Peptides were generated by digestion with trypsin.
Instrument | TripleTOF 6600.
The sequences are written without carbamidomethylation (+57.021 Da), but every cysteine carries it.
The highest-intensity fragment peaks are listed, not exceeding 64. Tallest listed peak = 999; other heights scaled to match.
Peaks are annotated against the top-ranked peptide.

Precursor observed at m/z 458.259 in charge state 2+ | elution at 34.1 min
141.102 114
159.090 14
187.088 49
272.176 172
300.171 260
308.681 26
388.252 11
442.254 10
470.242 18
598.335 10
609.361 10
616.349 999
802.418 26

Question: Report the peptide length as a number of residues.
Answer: Number of residues: 7.

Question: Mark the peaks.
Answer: y5+ 616.35; b2+ 300.17; a2+ 272.18; y5++ 308.68; y6+ 802.42; internal-PMLQ 470.24; W immonium 159.09; y3+ 388.25

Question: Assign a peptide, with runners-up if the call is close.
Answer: LWPMLQK (confidence 0.95)

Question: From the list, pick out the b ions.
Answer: b2.

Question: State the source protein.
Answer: Elongation factor (CEY00_Acc26258, A0A2R6PQZ7), residues 293 to 299; it is shared, with other genes numbering 1.

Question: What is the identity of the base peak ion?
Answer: Ion y5+ is the peak at m/z 616.349: the last 5 residues (PMLQK), charge 1+.